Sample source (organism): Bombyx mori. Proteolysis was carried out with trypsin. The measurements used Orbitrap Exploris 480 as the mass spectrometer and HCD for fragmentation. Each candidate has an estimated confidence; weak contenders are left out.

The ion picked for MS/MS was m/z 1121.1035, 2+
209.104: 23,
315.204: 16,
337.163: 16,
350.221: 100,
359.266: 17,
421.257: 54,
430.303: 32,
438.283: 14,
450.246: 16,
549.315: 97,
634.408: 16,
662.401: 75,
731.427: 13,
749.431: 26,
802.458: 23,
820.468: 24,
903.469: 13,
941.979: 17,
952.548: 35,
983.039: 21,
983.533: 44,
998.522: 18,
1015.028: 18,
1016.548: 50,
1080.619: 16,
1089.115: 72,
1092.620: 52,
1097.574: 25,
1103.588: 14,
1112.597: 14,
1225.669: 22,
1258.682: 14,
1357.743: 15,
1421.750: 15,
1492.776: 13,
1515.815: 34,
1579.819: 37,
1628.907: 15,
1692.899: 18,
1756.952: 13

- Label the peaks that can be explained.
  internal-HA (209.104), internal-HAQ (337.163), b3 (350.221), y3 (359.266), b4 (421.257), y4 (430.303), internal-LHAQ (450.246), b5 (549.315), a6 (634.408), b6 (662.401), b7-H2O (731.427), b7 (749.431), b8-H2O (802.458), b8 (820.468), b17 2+ (941.979), y9-CH4SO (952.548), y18-CH4SO 2+ (983.039), b9 (983.533), b18 2+ (998.522), y18 2+ (1015.028), y9 (1016.548), prec-CH4SO 2+ (1089.115), b10 (1097.574), prec-NH3 2+ (1112.597), b11 (1225.669), y11 (1258.682), y12-CH4SO (1357.743), y12 (1421.750), y13 (1492.776), y14-CH4SO (1515.815), y14 (1579.819), y15-CH4SO (1628.907), y15 (1692.899), y16-CH4SO (1756.952)

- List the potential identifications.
  VLHAQISAYNKPNEM(ox)VALVK, 99%

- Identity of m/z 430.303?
  m/z 430.303: y4, the last 4 residues (ALVK), charge 1+.

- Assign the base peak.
  Peak m/z 350.221 -> b3: the first 3 residues (VLH), charge 1+.

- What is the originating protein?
  Apolipophorins (A0A8R2AHC4), residues 1055 to 1074; number of other genes with the same peptide: 2.

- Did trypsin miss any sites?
  No site was missed.